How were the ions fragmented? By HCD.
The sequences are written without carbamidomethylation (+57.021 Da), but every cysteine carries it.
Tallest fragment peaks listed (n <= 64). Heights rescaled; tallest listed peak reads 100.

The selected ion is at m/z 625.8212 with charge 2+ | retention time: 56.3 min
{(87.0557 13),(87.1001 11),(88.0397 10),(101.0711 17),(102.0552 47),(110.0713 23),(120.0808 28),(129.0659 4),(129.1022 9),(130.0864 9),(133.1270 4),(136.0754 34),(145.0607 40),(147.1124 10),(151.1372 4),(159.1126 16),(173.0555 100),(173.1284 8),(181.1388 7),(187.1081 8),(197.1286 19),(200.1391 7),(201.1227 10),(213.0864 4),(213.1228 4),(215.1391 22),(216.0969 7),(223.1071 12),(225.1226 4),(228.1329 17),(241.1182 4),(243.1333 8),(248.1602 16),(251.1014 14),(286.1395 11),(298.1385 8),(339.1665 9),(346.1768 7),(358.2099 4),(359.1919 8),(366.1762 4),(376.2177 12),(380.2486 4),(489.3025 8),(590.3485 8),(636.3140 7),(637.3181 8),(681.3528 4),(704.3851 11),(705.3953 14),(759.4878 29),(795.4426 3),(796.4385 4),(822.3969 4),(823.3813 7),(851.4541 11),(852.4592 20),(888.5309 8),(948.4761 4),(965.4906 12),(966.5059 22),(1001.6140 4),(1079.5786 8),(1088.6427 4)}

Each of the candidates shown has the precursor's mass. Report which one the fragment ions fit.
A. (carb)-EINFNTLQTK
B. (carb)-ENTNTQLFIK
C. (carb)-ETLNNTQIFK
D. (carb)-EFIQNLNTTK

Answer: A, (carb)-EINFNTLQTK. Match counts for b and y ions: 10 for A, 2 for B, 2 for C and 3 for D.

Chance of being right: 0.99
What each peak is:
- immonium N, 87.06
- immonium Q, 101.07
- immonium E, 102.06
- immonium F, 120.08
- y1-H2O, 129.10
- y1-NH3, 130.09
- a1, 145.06
- y1, 147.11
- b1, 173.06
- y2, 248.16
- b2, 286.14
- y3-H2O, 358.21
- y3-NH3, 359.19
- y3, 376.22
- y4, 489.30
- y5, 590.35
- y6, 704.39
- y7, 851.45
- y8-NH3, 948.48
- y8, 965.49